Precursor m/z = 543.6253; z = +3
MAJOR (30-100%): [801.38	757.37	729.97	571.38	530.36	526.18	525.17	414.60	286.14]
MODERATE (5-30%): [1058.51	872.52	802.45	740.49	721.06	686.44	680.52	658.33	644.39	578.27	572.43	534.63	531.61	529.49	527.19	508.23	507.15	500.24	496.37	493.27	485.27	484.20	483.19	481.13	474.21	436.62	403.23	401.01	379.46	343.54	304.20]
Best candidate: AVVFLNLADDPAVER (0.99)
PTMs: none | Monoisotopic mass: 1627.8570 Da | Matched intensity: 67% | Precursor neutral mass: 1627.854 Da | Order taken from the database: A1-V2, F4-L5, E14-R15
Assigned peaks:
729.97	y13++
801.38	y7+
571.38	y5+
414.60	b8++
530.36	b5+
286.14	y5++ or y2-H2O+
757.37	b7+
644.39	b6+
436.62	y8++
680.52	y12++
493.27	y9++
872.52	y8+
721.06	y13-H2O++
474.21	y4+
403.23	y3+
686.44	y6+
1058.51	b10+
379.46	b7++
578.27	b11++
802.45	y7+ iso1
572.43	y5+ iso1
304.20	y2+

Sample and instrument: Sample conditions: run type: fraction series; organism: Methanosaeta and Candidatus Velamenicoccus archaeovorus (enrichment culture); material: cells; medium: methanogenic medium with limonene as carbon source; fraction: gel slice 02. The proteins underwent trypsin digestion. Fragment spectra were generated by CID and measured on LTQ Orbitrap Velos. MS2 resolution: low (0.5 m/z tolerance).